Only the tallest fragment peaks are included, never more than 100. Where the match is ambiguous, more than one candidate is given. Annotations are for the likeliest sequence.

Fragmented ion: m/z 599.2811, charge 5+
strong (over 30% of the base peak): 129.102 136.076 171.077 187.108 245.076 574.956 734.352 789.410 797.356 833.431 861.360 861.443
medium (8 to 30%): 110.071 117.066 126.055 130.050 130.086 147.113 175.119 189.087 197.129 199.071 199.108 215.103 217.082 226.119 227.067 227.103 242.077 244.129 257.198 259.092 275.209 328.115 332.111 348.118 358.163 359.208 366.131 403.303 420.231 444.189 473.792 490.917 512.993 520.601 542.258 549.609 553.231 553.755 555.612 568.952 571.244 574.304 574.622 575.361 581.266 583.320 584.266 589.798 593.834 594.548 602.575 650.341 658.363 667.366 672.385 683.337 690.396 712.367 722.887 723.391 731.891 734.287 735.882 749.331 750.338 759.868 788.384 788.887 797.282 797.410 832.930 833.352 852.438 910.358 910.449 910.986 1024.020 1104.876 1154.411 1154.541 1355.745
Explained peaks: y1 = 147.113; y2 = 275.209; y3 = 403.303; y5 = 575.361; y8++ = 473.792; y9+++ = 359.208; y14+++ = 555.612; y15+++ = 574.622; b2 = 217.082; y1-H2O = 129.102; y1-NH3 = 130.086; y2-H2O = 257.198; y10-H2O++ = 593.834; b2-H2O = 199.071; b3-H2O = 328.115; b5-H2O = 571.244; a2 = 189.087; y15+++ 13C = 574.956
Peptide call: ESEDKPEIEDVGSDEEEEKKDGDKKK (0.90)
Monoisotopic mass: 2991.3680 Da | Precursor mass error: +0.4 ppm | Intensity explained: 20% | Bond coverage: 9 of 25 | Source protein: Heat shock protein HSP 90-alpha (HSP90AA1, P07900) | Position in protein: 251-276

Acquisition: Sample: Homo sapiens. Sample details: clinical group: histologically normal; time: adult; material: adrenal gland; extract: SDS-PAGE gel protein fractionation; method: gel fractionation, LTQ Orbitrap Elite; fraction: 09. Protease for the digest: trypsin. MS/MS fragmentation: HCD.